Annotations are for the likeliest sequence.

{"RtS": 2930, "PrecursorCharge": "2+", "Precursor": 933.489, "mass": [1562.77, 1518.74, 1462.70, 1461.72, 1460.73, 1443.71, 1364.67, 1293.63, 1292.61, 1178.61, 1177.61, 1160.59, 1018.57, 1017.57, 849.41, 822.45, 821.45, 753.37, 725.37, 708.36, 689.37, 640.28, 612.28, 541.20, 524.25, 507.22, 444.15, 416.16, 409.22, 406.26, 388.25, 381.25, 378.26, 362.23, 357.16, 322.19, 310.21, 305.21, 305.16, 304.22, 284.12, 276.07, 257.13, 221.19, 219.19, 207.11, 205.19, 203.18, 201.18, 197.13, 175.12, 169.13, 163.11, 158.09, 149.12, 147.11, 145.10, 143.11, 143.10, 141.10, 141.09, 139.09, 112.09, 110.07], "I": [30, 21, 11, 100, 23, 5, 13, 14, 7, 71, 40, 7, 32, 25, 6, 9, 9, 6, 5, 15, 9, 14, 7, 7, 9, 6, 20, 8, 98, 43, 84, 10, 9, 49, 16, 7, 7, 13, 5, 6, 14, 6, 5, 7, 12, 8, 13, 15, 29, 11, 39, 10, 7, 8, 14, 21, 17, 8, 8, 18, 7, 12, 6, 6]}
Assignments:
175.12  y1+ +R
322.19  y2+ +F
409.22  y3+ +S
524.25  y4+ +D
708.36  y6+ +AI
821.45  y7+ +I
1017.57  y9+ +PV
1177.61  y10+ +C[+57.0215]
1292.61  y11+ +D
1460.73  y13+ +PA
406.26  b1+ +[+304.2054]-T
689.37  b4+ +PAD
849.41  b5+ +C[+57.0215]
158.09  y1-NH3+
305.16  y2-NH3+
507.22  y4-NH3+
1160.59  y10-NH3+
1443.71  y13-NH3+
378.26  a1+
284.12  int. PAD
310.21  int. PVI
357.16  int. C[+57.0215]PV
381.25  int. PVIA
444.15  int. PADC[+57.0215]
640.28  int. PADC[+57.0215]PV
112.09  imm(R-NH3)
822.45  y7+ isotope
Candidate: [+304.2054]-TPADC[+57.0215]PVIAIDSFR, 0.99
Explained intensity: 40% | Bonds covered: 10 of 13

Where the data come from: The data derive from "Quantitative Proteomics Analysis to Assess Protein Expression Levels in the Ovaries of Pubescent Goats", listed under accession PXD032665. Derived from Capra hircus. The sample: strain: Anhui white goat; material: ovary; itraq mix: prepubertal and pubertal ovaries. Digestion protease: trypsin. These spectra were measured on Q Exactive HF.